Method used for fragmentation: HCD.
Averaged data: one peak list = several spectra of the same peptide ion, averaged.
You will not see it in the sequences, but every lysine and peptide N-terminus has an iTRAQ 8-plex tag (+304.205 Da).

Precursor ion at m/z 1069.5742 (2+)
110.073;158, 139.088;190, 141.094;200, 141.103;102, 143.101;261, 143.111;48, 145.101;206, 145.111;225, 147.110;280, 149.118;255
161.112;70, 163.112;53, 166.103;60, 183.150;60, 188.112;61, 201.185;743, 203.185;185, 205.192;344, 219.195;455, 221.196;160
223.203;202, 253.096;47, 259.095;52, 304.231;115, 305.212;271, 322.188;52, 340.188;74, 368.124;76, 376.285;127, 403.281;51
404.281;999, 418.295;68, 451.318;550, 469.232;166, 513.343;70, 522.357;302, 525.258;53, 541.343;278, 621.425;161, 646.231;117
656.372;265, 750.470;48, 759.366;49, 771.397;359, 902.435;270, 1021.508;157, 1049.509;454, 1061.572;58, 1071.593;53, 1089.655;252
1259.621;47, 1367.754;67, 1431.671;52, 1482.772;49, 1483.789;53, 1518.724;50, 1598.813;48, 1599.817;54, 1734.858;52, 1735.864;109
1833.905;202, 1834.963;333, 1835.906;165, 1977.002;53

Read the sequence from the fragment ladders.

Precursor: m/z 1069.5742; charge: 2+; neutral mass: 2137.134 Da.

y ions, from the C-terminus, starting at water plus a proton (19.018):
y1 451.318: +432.300 = K(+304.21)
y2 522.357: +71.039 = A
y3 621.425: +99.068 = V
y4 750.470: +129.045 = E
y 1089.655: +339.185 = residues not identified by this step
y 1367.754: +278.099 = a gap, perhaps D + Y, or F + M
y 1482.772: +115.018 = D
y 1734.858: +252.086 = a gap, perhaps D + H
From the final y ion to the whole peptide (MH+): 403.28 = V with the terminal +304.21

b series, reading in from the N-terminus, initial value a proton (1.007):
b1 404.281: +403.274 = V with the terminal +304.21
b2 541.343: +137.062 = H
b3 656.372: +115.029 = D
b4 771.397: +115.025 = D
b5 902.435: +131.038 = M
b6 1049.509: +147.074 = F

So far the sequence reads VHDDMF[gap 339.185]EVAK, with masses in place of the unread parts.

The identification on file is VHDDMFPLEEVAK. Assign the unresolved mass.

The gap of 339.185 is PLE, calculated 339.179.
Its calculated mass is 2137.134 Da, and the precursor gives 2137.134.

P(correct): 99%
Matched peaks:
  451.318 y1+ +K
  522.357 y2+ +A
  621.425 y3+ +V
  750.470 y4+ +E
  1089.655 y7+ +PLE
  1367.754 y9+ +MF
  1482.772 y10+ +D
  1734.858 y12+ +HD
  404.281 b1+ +V
  541.343 b2+ +H
  656.372 b3+ +D
  771.397 b4+ +D
  902.435 b5+ +M
  1049.509 b6+ +F
  525.258 b6++
  1259.621 b8+ +PL
  759.366 b10++ +EE
  1598.813 b11-H2O+
  376.285 a1+
  513.343 a2+
  1021.508 a6+
  253.096 internal HD
  259.095 internal EE
  340.188 internal PLE
  368.124 internal HDD
  469.232 internal PLEE
  110.073 imm. H
  305.212 whole tag
  1483.789 y10+ iso1
  1599.817 b11-H2O+ iso1